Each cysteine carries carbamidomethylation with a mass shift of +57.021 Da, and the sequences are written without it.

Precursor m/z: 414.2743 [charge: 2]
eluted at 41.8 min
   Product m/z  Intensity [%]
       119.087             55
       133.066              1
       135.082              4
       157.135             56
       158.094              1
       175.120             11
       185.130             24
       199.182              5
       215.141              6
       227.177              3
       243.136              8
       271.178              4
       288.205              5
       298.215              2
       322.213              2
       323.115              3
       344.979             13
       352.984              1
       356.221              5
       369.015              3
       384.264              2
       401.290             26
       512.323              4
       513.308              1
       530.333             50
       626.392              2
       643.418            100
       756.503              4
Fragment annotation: y1 175.120, y2 288.205, y3 401.290, y4 530.333, y5 643.418, y5^2 322.213, y6 756.503, b2 185.130, b3 298.215, y1-NH3 158.094, y2-NH3 271.178, y3-NH3 384.264, y4-H2O 512.323, y4-NH3 513.308, y5-NH3 626.392, a2 157.135, LL-CO internal 199.182, LE-CO internal 215.141, LL internal 227.177, LE internal 243.136, LLE internal 356.221
Assignment: ALLELLR
Assignment confidence: near certain
Modifications: none; Cleavages seen: 6 of 6; Precursor neutral mass: 826.534 Da; Order not fixed by the main ion series: none

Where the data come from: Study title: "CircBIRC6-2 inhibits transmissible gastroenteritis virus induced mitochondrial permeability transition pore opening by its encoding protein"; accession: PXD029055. Source organism: Sus scrofa domesticus. Conditions of this sample: strain: IPEC-J2; material: cells; genotype: overexpression of Flag-BIRC6-236aa; treatment: TGEV infection; dose: 1 MOI; time: 12 h after infection. Peptides were generated by digestion with trypsin. The fragmentation method was HCD, and the measurements were made on Orbitrap Fusion Lumos.